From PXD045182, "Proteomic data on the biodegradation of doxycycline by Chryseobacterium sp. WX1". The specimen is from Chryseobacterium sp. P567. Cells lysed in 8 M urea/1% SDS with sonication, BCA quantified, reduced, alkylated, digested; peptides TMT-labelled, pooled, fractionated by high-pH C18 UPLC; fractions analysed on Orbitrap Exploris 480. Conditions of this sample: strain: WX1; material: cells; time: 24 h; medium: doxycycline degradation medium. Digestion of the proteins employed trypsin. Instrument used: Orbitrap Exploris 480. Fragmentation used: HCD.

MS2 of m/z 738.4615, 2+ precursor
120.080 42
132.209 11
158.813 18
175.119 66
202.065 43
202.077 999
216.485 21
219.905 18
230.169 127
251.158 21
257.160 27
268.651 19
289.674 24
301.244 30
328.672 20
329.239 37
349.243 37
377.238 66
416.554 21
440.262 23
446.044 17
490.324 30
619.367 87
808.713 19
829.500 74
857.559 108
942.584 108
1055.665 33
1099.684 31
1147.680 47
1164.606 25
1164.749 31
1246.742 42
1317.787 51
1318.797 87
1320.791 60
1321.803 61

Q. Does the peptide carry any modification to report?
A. Yes, the peptide carries a TMT 6/10/11-plex tag on the N-terminus.

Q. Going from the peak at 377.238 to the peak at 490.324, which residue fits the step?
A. They sit 113.086 apart, and that matches leucine or isoleucine (L/I) (residue mass 113.084).

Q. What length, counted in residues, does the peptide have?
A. 10 residues in total.

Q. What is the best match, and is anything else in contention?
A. [+229.1629]-FLEPLIIFVR
Chance of being right: 99%

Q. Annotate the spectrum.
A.
| m/z | ion |
|---|---|
| 120.08 | imm(F) |
| 175.12 | y1 |
| 230.17 | intact tag |
| 257.16 | y2-NH3 |
| 349.24 | a1 |
| 377.24 | b1 |
| 490.32 | b2 |
| 619.37 | b3 |
| 829.50 | b5 |
| 857.56 | y7 |
| 942.58 | b6 |
| 1055.67 | b7 |
| 1099.68 | y9 |

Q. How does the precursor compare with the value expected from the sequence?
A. The calculated m/z equals 738.4630; accordingly, the error equals -2.0 ppm.

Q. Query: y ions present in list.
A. y1, y7 and y9.

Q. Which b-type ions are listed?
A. b1, b2, b3, b5, b6 and b7.

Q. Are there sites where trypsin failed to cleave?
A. Missed cleavages: none.